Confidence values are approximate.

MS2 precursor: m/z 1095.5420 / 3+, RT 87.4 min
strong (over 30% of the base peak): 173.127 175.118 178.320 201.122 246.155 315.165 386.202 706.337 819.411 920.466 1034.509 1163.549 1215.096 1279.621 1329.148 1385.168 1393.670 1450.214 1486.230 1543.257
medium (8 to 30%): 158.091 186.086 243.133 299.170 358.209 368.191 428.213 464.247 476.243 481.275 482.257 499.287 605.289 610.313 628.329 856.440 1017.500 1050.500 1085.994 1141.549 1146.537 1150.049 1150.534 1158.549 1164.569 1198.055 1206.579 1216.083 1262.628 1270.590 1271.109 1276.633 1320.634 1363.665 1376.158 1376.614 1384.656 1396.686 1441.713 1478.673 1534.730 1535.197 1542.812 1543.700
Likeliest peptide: TVNALEIELQAQHSM[+15.9949]RNSLENTLAESE[+14.0157]AR (very low)
Neutral mass: 3283.604 Da
Ion assignments:
- y(1)-NH3, 158.091
- a(2), 173.127
- y(1), 175.118
- internal NA, 186.086
- b(2), 201.122
- internal LE, 243.133
- y(2), 246.155
- internal NAL, 299.170
- b(3), 315.165
- a(4), 358.209
- b(4)-H2O, 368.191
- b(4), 386.202
- internal NALE, 428.213
- y(4), 476.243
- b(5)-H2O, 481.275
- b(5)-NH3, 482.257
- b(5), 499.287
- y(5), 605.289
- b(6)-H2O, 610.313
- b(6), 628.329
- y(23)-NH3^2+, 1320.634
- y(23)^2+, 1329.148
- y(24)-H2O^2+, 1384.656
- y(24)-NH3^2+, 1385.168
- y(24)^2+, 1393.670
- b(25)-NH3^2+, 1396.686
- y(25)^2+, 1450.214

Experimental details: Protein digestion was performed with trypsin. The instrument in this experiment was Orbitrap Fusion Lumos.